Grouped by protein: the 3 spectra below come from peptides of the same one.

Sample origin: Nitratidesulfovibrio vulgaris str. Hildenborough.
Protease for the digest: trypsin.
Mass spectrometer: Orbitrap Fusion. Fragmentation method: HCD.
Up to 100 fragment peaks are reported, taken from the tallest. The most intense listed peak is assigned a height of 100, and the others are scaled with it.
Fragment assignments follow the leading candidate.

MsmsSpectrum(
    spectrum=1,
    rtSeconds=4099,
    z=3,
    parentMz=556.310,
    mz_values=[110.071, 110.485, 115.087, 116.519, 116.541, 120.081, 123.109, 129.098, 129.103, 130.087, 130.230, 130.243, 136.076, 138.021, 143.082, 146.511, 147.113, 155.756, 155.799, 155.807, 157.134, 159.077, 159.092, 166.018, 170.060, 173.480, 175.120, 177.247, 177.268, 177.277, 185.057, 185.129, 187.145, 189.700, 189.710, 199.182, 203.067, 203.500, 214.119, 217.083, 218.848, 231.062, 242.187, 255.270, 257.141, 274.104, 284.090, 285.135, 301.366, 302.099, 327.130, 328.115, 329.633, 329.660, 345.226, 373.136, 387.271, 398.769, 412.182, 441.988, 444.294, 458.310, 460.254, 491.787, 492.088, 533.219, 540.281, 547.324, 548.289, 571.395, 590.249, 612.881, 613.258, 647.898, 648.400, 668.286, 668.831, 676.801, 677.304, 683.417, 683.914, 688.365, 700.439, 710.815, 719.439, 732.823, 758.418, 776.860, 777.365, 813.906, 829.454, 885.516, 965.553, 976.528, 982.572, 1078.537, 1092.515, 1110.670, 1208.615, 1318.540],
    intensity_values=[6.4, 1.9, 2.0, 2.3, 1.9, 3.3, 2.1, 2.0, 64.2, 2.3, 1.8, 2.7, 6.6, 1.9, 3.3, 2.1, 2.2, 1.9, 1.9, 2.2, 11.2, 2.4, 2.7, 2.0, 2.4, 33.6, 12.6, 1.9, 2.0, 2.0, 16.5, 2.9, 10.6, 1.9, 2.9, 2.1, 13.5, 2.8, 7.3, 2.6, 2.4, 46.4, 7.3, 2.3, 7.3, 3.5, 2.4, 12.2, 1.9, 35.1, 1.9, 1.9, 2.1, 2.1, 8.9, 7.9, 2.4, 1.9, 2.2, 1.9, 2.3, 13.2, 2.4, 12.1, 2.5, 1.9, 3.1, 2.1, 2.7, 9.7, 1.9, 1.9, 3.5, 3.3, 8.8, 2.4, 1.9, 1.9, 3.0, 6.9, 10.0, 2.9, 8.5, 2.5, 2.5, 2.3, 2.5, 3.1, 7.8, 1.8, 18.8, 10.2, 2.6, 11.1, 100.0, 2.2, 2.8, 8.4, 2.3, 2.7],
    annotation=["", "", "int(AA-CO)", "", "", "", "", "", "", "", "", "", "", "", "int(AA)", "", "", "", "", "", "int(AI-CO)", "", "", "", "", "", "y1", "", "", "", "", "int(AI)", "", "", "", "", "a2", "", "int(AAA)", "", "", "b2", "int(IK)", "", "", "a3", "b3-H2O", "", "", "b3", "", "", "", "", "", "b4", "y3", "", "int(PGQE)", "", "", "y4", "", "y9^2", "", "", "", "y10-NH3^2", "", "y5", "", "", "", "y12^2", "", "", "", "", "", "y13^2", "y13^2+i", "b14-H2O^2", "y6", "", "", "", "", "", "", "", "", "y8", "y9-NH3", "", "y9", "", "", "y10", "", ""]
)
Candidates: {"DDAAAIKPGQEIALVR": "firm"}
Further peaks fit a co-eluting peptide: HFAQADVLGR [z=2] - b2 285.135, y3 345.226, y4 444.294, y7 758.418, y8 829.454, y9 976.528

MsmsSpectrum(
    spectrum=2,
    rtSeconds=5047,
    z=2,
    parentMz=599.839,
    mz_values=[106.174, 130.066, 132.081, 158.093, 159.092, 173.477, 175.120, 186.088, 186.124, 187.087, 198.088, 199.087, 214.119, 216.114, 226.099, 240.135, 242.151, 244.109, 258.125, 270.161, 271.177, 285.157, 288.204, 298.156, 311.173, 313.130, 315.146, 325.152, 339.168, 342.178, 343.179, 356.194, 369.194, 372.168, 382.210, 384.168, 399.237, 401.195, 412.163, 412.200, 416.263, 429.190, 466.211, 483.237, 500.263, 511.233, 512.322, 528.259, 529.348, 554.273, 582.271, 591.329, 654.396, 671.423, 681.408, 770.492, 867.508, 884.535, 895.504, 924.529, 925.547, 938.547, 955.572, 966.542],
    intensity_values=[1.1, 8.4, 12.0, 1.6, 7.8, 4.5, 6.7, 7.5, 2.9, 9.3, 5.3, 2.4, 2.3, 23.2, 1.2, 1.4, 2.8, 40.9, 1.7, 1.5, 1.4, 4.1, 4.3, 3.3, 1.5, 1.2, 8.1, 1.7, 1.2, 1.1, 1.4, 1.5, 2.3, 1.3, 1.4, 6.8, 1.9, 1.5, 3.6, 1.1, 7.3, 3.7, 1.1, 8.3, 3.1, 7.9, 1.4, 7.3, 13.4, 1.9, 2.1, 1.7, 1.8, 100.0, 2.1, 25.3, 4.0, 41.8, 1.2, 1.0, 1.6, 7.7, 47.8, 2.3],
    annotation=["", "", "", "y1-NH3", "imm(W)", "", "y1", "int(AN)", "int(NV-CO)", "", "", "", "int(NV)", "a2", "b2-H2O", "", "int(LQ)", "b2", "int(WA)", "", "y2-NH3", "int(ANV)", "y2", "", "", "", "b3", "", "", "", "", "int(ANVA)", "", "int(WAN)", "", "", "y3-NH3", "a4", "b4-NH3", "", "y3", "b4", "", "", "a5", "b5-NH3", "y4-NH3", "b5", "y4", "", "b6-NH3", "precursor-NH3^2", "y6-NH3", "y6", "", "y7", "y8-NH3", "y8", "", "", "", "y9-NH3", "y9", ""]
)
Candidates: {"GWANVAALQLR": "firm"}

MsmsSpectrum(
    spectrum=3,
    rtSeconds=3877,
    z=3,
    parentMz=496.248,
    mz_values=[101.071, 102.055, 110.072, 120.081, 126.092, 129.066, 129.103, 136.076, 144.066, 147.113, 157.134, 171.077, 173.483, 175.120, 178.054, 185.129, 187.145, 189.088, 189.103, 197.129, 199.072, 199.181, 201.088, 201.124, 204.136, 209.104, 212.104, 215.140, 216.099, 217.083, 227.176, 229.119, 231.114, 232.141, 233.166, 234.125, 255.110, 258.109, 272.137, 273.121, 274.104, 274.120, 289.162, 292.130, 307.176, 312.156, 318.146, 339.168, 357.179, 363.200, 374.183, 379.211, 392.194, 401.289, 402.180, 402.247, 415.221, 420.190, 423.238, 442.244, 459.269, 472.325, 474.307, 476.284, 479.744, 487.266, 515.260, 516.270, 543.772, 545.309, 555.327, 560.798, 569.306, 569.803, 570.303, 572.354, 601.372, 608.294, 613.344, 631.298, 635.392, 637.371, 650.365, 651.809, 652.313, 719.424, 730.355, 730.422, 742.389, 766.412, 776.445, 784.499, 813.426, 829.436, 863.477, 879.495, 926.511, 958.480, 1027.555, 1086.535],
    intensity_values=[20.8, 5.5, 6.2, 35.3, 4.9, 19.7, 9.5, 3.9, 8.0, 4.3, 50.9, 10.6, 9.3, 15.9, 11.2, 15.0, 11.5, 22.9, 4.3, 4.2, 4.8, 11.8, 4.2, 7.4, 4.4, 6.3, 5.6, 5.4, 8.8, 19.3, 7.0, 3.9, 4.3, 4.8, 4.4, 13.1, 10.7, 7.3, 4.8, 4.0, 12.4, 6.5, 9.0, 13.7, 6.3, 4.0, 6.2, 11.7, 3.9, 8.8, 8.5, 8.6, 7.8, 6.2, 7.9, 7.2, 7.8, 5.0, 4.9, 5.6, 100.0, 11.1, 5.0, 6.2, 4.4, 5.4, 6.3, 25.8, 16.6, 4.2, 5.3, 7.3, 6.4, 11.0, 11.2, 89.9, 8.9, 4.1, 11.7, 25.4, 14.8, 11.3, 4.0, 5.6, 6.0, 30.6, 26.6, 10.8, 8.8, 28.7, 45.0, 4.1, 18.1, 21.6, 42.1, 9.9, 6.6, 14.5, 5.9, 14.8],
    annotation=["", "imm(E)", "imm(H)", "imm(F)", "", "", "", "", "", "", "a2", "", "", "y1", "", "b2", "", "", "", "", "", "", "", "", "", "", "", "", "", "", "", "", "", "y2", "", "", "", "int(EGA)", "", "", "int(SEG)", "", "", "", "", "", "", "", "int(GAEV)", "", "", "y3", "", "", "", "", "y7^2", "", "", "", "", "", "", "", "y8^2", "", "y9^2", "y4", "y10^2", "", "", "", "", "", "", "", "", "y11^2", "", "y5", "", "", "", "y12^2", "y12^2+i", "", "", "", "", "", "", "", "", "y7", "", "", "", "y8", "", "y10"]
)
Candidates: {"ALSEGAEVVDHFGR": "firm"}
Further peaks fit a co-eluting peptide: DTIQTIAEHISTR [z=3] - b2 217.083, y3 363.200, y4 476.284, y5 613.344, y6 742.389, y7 813.426, y8 926.511, y9 1027.555

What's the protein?
sulfate adenylyltransferase (sat, Q72CI8).

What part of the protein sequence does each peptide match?
DDAAAIKPGQEIALVR (92-107), GWANVAALQLR (202-212), ALSEGAEVVDHFGR (383-396).

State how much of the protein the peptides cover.
Of 427 residues, they cover 41 (10%).